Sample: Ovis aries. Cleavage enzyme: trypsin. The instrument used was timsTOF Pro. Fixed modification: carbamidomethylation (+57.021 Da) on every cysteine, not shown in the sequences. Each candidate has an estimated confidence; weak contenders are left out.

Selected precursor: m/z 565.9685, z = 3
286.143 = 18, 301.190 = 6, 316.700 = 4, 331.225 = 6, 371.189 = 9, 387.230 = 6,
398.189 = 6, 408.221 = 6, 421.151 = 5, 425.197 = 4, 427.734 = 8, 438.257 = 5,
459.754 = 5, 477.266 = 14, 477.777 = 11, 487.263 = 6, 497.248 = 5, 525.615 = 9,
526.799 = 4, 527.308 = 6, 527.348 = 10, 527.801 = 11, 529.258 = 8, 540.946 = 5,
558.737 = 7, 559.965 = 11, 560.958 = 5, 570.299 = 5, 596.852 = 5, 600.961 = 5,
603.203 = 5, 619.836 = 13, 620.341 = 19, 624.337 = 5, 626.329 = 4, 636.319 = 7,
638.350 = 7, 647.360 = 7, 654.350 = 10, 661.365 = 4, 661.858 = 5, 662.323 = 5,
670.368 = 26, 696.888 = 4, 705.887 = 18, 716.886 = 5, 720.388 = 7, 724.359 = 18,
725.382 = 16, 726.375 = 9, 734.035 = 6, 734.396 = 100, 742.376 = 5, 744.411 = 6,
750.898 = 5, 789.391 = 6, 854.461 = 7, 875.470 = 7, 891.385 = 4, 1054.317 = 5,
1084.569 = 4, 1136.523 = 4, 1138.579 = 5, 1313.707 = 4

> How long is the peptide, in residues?
A total of 15 residues.

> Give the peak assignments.
331.225 [y(2) +RR], 371.189 [y(6)++], 854.461 [y(7) +L], 427.734 [y(7)++], 477.266 [y(8)++ +V], 526.799 [y(9)++ +V], 619.836 [y(10)++ +W], 670.368 [y(11)++ +T], 705.887 [y(12)++ +A], 734.396 [y(13)++ +G], 286.143 [b(3) +DLG], 724.359 [y(6)-NH3], 661.365 [y(11)-H2O++], 661.858 [y(11)-NH3++], 696.888 [y(12)-H2O++], 725.382 [y(13)-H2O++], 559.965 [p-H2O+++], 620.341 [y(10)++ M+1]

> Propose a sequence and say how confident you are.
1) DLGATWVVLGHSERR (prob. 0.99)

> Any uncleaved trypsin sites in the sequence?
Cleavage was missed after R14, for a total of 1.

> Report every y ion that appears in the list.
y2, y6, y7, y8, y9, y10, y11, y12 and y13.